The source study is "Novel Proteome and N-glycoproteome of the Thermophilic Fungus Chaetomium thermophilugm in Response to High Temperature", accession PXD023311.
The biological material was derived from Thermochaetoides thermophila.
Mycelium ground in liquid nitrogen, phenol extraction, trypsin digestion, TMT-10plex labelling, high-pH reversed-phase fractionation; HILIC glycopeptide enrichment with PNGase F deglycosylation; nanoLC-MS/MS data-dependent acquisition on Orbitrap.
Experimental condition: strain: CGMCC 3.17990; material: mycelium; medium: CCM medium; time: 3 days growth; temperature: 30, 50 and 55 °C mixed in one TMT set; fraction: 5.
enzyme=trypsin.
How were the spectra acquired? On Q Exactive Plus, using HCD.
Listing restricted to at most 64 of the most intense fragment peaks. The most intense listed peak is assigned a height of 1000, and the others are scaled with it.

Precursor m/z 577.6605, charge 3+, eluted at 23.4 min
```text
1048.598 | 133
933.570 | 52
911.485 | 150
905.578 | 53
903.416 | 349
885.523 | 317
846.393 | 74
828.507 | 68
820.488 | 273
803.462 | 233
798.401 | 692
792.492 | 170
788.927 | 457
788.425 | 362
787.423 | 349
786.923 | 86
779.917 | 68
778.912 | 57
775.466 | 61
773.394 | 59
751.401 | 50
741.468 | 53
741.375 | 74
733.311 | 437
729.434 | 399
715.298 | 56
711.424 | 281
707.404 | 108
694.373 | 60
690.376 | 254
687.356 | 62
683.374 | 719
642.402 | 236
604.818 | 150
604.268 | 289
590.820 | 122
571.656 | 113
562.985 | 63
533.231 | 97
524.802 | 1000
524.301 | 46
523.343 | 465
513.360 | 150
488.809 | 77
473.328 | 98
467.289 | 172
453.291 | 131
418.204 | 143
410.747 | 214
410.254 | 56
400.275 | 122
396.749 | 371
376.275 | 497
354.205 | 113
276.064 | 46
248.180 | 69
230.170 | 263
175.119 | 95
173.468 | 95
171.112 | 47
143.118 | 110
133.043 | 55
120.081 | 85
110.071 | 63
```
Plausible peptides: {"[TMT6plex]-RYTGIIDC[Carbamidomethyl]FK[TMT6plex]": "high"}
PTMs: a TMT 6/10/11-plex tag on the N-terminus, carbamidomethylation on C8 and a TMT 6/10/11-plex tag on K10
Elemental formula: C73[13C]8H129N17[15N]2O20S
Calculated mass: 1729.9591 Da
Precursor error: +0.3 ppm
Intensity explained: 50%
Bonds covered: 6 of 9
Protein's organism: Chaetomium thermophilum
Residues the ladder does not order: R1-G4
Peak identities:
F immonium: 120.081
C(cam) immonium: 133.043
int(GI-CO): 143.118
int(GI): 171.112
whole tag: 230.170
int(DC[Carbamidomethyl]): 276.064
b4++: 354.205
y1: 376.275
b5++: 410.747
b6++: 467.289
y2: 523.343
b7++: 524.802
p-H2O+++: 571.656
b8++: 604.818
y3: 683.374
b4-NH3: 690.376
b4: 707.404
a5: 792.492
y4: 798.401
b5-NH3: 803.462
b5: 820.488
a6: 905.578
y5: 911.485
b6: 933.570
b7: 1048.598
Apparently also in the isolation window: [TMT6plex]-AVLESVGIEADNER/3 at m/z 577.64, with y1 175.119, b2 400.275, y3 418.204, b3 513.360, y4 533.231, y5 604.268, b4 642.402, b5 729.434, y6 733.311, b6 828.507, y7 846.393, b7 885.523, y8 903.416